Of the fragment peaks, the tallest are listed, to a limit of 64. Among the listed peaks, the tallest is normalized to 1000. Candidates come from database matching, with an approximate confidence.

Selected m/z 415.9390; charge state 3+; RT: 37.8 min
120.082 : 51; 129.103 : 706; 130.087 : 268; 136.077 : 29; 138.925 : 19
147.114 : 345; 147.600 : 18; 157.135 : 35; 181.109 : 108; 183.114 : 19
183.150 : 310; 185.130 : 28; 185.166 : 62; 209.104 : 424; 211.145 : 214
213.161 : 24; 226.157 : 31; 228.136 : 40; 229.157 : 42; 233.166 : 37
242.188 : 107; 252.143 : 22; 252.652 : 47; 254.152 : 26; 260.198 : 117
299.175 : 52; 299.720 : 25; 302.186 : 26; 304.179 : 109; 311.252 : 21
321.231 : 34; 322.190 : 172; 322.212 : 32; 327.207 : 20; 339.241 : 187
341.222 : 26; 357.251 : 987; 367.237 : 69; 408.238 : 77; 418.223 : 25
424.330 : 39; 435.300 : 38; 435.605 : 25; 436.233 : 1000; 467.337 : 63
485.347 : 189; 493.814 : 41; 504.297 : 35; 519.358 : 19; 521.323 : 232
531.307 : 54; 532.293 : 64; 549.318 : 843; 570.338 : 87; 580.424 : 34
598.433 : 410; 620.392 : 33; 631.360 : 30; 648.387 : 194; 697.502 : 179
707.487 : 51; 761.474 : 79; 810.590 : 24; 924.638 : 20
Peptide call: HALNLVLKPIK - 0.99
Modifications: none
Calculated mass: 1244.7969 Da
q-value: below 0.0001
Protein match: Uncharacterized protein LOC113494730 (LOC113494730, A0A7E5VL01)
Protein positions: 146-156
Organism: Trichoplusia ni
Precursor neutral mass: 1244.795 Da
Peak labels: 147.114 y1, 260.198 y2, 357.251 y3, 485.347 y4, 598.433 y5, 299.720 y5++, 697.502 y6, 810.590 y7, 924.638 y8, 519.358 y9++, 209.104 b2, 322.190 b3, 436.233 b4, 549.318 b5, 648.387 b6, 761.474 b7, 493.814 b9++, 129.103 y1-H2O, 130.087 y1-NH3, 242.188 y2-H2O, 339.241 y3-H2O, 467.337 y4-H2O, 304.179 b3-H2O, 418.223 b4-H2O, 531.307 b5-H2O, 532.293 b5-NH3, 631.360 b6-NH3, 181.109 a2, 408.238 a4, 521.323 a5, 620.392 a6, 157.135 AL-CO internal, 183.150 PI-CO internal, 185.130 AL internal, 185.166 LV-CO internal, 211.145 PI internal, 213.161 LV internal, 226.157 KP internal, 228.136 LN internal, 299.175 ALN internal, 327.207 NLV internal, 341.222 LNL internal

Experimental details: The sample comes from Trichoplusia ni. Sample details: strain: High Five cells; material: purified recombinant human UBR4/KCMF1/CALM1 complex with copurified insect proteins; extract: HisTrap affinity and size-exclusion purification. Protease: trypsin. For these measurements the instrument was Orbitrap Exploris 480 and fragmentation was done by HCD.